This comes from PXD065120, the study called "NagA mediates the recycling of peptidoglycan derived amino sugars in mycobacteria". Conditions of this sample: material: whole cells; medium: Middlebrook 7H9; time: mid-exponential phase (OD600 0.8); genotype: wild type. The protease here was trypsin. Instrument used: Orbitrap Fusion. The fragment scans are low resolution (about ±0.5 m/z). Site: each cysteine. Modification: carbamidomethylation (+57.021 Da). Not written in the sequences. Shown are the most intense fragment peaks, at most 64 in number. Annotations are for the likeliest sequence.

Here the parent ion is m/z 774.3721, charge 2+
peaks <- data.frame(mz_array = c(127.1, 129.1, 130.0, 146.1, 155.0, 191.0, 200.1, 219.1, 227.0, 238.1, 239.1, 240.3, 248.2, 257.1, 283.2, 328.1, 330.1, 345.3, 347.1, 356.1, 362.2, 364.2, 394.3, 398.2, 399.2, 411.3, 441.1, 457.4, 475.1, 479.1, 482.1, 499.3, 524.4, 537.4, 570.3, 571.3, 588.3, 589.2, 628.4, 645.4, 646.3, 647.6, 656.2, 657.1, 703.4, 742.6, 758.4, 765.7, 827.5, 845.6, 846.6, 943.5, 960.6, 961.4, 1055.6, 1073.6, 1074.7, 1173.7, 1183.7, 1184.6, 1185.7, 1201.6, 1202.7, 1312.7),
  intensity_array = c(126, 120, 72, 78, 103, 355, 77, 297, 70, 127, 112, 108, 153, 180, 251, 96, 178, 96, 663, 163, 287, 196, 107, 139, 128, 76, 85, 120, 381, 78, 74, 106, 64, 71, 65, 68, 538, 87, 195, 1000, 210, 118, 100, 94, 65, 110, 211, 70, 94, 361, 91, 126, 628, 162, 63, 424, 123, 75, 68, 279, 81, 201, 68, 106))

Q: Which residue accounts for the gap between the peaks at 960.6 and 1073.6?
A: Between the peaks lies a gap of 113.0, matching leucine or isoleucine (L/I), for which the residue mass is 113.1.

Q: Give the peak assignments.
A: y2 = 248.2, y3 = 362.2, y6 = 645.4, y7 = 758.4, y8 = 845.6, y9 = 960.6, y10 = 1073.6, y10 2+ = 537.4, y11 = 1201.6, b2 = 219.1, b3 = 347.1, b4 = 475.1, b6 = 703.4, y1-H2O = 129.1, y3-NH3 = 345.3, y6-NH3 = 628.4, y8-H2O = 827.5, y10-H2O = 1055.6, y11-H2O = 1183.7, y11-NH3 = 1184.6, y12-NH3 = 1312.7, b3-NH3 = 330.1, b4-H2O = 457.4, a2 = 191.0, y5 or b5 = 588.3, b9-NH3 or y9-NH3 = 943.5, y6 isotope = 646.3, y8 isotope = 846.6, y9 isotope = 961.4, y10 isotope = 1074.7, y11-NH3 isotope = 1185.7, y11 isotope = 1202.7

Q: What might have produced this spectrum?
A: M[+15.9949]AQQIDSLGPENTK
Match probability: 99%

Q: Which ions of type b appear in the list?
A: b2, b3, b4 and b6.

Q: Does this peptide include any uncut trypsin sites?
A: No missed cleavages.